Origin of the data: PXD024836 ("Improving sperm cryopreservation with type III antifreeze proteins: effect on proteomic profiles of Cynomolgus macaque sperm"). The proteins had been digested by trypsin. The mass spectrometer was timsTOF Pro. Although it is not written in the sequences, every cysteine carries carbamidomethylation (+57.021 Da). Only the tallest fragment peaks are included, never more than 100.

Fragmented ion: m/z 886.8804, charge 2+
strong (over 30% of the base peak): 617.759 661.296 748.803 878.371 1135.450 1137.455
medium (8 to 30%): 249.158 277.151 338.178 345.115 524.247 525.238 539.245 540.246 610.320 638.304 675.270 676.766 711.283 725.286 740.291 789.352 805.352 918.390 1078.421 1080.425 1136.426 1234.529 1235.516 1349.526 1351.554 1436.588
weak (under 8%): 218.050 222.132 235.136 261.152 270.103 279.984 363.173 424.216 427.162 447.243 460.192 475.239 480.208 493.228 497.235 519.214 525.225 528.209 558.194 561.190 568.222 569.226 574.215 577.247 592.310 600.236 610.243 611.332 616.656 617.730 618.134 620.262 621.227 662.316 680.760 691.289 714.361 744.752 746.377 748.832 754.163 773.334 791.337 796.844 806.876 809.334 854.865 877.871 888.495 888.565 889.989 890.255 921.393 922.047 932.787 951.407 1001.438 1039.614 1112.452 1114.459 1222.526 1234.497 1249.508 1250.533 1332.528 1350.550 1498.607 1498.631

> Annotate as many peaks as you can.
y2 338.178
y4 524.247
y5 661.296
y6 789.352
y7 918.390
y8 1078.421
y9 1135.450
y9^2+ 568.222
y10 1234.529
y10^2+ 617.759
y11 1349.526
y11^2+ 675.270
y12^2+ 748.803
y13^2+ 805.352
b2 277.151
b3 424.216
b4 539.245
b5 638.304
b9 1112.452
b10 1249.508
y11-NH3 1332.528
y12-NH3^2+ 740.291
y13-NH3^2+ 796.844
a2 249.158
precursor-H2O^2+ 877.871
precursor-NH3^2+ 878.371

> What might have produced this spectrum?
YIFDVGCEQHGEYR [very strong]

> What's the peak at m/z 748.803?
The peak at m/z 748.803 belongs to y12^2+, i.e. the last 12 residues (FDVGCEQHGEYR), charge 2+.

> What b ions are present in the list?
b2, b3, b4, b5, b9 and b10.

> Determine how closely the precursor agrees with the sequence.
Using the theoretical m/z of 886.8885, one obtains an error of -9.1 ppm.